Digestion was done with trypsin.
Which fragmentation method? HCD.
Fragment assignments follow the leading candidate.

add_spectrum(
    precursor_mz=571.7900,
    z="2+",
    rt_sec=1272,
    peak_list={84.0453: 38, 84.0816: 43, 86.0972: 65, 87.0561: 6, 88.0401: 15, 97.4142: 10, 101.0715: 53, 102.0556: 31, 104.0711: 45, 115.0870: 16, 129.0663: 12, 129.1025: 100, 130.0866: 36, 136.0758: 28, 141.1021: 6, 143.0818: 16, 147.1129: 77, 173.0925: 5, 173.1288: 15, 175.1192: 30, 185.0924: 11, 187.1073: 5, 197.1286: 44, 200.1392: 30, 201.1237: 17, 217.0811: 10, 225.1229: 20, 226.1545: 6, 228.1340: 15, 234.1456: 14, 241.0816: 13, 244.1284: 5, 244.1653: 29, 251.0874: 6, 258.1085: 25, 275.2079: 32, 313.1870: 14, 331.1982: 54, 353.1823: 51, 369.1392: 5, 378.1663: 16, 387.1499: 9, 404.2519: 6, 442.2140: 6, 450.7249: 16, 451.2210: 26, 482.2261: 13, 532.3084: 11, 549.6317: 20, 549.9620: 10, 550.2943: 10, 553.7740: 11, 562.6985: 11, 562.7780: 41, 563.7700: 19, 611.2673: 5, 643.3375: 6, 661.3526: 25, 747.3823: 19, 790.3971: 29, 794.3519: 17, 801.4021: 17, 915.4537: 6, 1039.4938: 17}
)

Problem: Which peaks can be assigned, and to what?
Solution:
147.11 y1
275.21 y2
404.25 y3
532.31 y4
661.35 y5
790.40 y6
225.12 b2
353.18 b3
482.23 b4
611.27 b5
129.10 y1-H2O
130.09 y1-NH3
643.34 y5-H2O
450.72 y7-H2O++
451.22 y7-NH3++
84.05 a1
197.13 a2
562.78 precursor-H2O++
369.14 int. QEE-H2O
387.15 int. QEE
84.08 imm(K-NH3)
86.10 imm(L/I)
101.07 imm(Q)
102.06 imm(E)

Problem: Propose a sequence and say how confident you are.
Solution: [Gln->pyro-Glu]-QLQEEQEKK - 0.99

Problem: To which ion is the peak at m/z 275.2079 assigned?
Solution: The ion y2 gives the peak at m/z 275.2079; it corresponds to the last 2 residues (KK), charge 1+.